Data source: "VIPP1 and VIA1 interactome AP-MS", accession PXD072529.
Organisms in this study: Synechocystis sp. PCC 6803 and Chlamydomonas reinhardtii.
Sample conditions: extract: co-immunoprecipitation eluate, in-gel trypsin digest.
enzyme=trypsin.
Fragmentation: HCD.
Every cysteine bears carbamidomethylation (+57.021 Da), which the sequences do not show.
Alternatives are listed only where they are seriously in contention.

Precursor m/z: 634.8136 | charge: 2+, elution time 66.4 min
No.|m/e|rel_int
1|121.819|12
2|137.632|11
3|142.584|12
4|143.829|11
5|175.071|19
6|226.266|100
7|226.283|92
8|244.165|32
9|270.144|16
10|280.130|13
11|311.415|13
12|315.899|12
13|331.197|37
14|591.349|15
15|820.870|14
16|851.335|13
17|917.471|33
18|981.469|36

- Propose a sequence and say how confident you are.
  SSLDM[Oxidation]QFLSPK (99%)

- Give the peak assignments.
  b2 = 175.071; y2 = 244.165; b3-H2O = 270.144; y3 = 331.197; y5 = 591.349; y8-CH4SO = 917.471; y8 = 981.469

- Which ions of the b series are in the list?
  b2.

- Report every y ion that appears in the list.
  y2, y3, y5 and y8.